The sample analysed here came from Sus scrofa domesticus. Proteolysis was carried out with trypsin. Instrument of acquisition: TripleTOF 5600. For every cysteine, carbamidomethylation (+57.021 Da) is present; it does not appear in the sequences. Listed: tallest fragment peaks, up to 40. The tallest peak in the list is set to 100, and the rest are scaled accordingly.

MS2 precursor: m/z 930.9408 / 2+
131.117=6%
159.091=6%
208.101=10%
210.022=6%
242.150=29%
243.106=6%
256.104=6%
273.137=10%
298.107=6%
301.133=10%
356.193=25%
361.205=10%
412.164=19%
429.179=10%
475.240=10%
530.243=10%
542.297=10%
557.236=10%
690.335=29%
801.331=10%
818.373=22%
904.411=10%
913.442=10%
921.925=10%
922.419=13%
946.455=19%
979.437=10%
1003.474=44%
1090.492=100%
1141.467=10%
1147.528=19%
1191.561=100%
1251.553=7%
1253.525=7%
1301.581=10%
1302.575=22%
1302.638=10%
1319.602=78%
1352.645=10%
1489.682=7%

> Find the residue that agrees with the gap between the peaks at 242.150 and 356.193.
The gap amounts to 114.043; the matching residue is asparagine (N) at residue mass 114.043.

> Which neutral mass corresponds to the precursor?
Using (m/z − 1.00728) × 2, the mass is 1859.867 Da.

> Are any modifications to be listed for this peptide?
No, none to report.

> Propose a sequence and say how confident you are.
IQNWQTSGQQSQNWR
Estimated probability: 99%

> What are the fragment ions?
159.09 (Imm-W); 242.15 (b2); 273.14 (internal NW-28); 301.13 (internal NW); 356.19 (b3); 361.21 (y2); 475.24 (y3); 690.34 (y5); 921.93 (precursor-18(2+)); 922.42 (precursor-17(2+)); 946.46 (y7); 1003.47 (y8); 1090.49 (y9); 1191.56 (y10); 1301.58 (y11-18); 1302.58 (y11-17); 1319.60 (y11)

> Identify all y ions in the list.
y2, y3, y5, y7, y8, y9, y10 and y11.

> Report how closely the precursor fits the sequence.
We calculate m/z 930.9404, so the error is +0.4 ppm.

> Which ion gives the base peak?
m/z: 1191.561 | Ion: y10 | Description: the last 10 residues (TSGQQSQNWR), charge 1+

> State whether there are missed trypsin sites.
None were missed.